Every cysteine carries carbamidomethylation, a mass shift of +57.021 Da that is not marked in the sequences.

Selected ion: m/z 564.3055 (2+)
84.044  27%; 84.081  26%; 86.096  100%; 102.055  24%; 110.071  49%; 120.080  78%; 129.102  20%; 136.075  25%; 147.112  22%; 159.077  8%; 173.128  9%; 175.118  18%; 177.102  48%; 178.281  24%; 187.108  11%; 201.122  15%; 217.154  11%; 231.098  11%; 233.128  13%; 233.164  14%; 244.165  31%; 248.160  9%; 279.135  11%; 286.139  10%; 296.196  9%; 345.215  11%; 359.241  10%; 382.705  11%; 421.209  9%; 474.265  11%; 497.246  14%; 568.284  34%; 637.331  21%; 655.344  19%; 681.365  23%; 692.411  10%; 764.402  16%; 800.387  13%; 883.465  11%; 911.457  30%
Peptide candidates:
- RNPEAITEVV (0.70)
Identified fragments: [(84.044, "imm E-H2O"), (86.096, "imm L/I"), (102.055, "imm E"), (217.154, "y2"), (382.705, "b7-H2O^2"), (497.246, "b4"), (568.284, "b5"), (681.365, "b6"), (764.402, "b7-H2O"), (883.465, "a8"), (911.457, "b8")]

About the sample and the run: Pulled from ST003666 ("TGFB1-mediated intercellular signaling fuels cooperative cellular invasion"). This sample is of Homo sapiens origin. Cleaved with trypsin. Tandem mass spectra were obtained on Thermo Orbitrap Fusion Lumos Tribrid by means of HCD fragmentation.